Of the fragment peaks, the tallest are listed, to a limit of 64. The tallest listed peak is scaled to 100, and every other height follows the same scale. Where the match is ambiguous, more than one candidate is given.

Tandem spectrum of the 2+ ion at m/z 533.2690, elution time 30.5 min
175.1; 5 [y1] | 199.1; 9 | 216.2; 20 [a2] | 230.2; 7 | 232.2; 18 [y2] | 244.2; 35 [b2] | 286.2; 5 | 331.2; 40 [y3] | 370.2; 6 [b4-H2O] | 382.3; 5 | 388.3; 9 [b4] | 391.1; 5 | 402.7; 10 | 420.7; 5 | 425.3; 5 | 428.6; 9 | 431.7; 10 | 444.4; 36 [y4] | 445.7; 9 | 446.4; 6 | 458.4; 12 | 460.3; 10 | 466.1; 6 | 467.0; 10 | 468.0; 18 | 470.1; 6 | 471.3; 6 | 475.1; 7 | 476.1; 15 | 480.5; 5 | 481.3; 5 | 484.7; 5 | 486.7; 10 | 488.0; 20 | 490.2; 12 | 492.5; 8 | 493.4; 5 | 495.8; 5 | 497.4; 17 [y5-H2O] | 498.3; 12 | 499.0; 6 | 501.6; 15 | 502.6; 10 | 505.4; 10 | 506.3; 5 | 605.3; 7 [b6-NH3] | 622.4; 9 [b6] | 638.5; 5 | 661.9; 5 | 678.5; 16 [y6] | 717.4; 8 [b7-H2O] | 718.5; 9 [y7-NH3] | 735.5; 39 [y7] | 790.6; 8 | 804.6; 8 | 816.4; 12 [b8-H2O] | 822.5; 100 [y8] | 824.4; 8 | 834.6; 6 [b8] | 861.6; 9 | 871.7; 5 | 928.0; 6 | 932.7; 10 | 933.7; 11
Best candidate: (+57.02)-GESGYAIVGR (confidence 65%); GE(+57.02)SGYAIVGR (confidence 25%)
Positional isomers that this scan does not fully resolve.
From protein: Viking, isoform A (vkg, Q9VMV5)

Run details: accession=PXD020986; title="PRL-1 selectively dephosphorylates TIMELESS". The sample analysed here came from Drosophila melanogaster. tagged TIM or PER with kinases, plus PRL-1 or PRL-1 dsRNA. Enzyme: trypsin. Instrument = LTQ Orbitrap Elite; fragmentation = CID. MS2 resolution: low (0.5 m/z tolerance).